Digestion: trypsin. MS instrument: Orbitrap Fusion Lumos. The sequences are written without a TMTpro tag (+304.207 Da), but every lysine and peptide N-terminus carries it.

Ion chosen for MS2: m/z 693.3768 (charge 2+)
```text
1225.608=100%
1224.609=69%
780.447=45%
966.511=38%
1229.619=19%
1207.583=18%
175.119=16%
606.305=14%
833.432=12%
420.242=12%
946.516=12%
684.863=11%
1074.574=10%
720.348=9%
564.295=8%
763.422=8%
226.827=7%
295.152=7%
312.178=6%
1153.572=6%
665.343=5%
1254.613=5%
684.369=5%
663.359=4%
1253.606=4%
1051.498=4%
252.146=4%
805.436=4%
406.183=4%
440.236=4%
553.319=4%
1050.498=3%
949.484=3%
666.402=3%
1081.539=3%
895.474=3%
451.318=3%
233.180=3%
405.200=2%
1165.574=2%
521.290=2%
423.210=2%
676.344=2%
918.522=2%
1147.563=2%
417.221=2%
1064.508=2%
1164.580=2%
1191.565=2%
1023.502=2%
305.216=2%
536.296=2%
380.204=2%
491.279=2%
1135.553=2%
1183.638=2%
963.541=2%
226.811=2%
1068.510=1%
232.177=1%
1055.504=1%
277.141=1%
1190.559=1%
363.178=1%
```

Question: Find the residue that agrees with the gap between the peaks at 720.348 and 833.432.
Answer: For a gap of 113.084, the match is leucine or isoleucine (L/I), with residue mass 113.084.

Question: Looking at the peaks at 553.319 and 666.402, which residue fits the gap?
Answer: The step is 113.083; leucine or isoleucine (L/I) has residue mass 113.084 and matches it.

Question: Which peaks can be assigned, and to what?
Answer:
* 175.12 = y1
* 295.15 = y2-NH3
* 305.22 = intact tag
* 312.18 = y2
* 420.24 = b1
* 423.21 = y3-NH3
* 440.24 = y3
* 491.28 = b2
* 536.30 = y4-NH3
* 553.32 = y4
* 606.31 = b3
* 666.40 = y5
* 684.37 = precursor-H2O²⁺
* 684.86 = precursor-NH3²⁺
* 720.35 = b4
* 763.42 = y6-NH3
* 780.45 = y6
* 805.44 = a5
* 833.43 = b5
* 895.47 = y7
* 918.52 = a6
* 946.52 = b6
* 949.48 = y8-NH3
* 966.51 = y8
* 1074.57 = b7

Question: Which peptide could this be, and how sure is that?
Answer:
* DADNLLQHR, secure

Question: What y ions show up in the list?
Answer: y1, y2, y3, y4, y5, y6, y7 and y8.

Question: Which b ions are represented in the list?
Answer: b1, b2, b3, b4, b5, b6 and b7.

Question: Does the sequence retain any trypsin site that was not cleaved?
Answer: There are none.

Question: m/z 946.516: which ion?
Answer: m/z: 946.516 | Ion: b6 | Description: the first 6 residues (DADNLL), charge 1+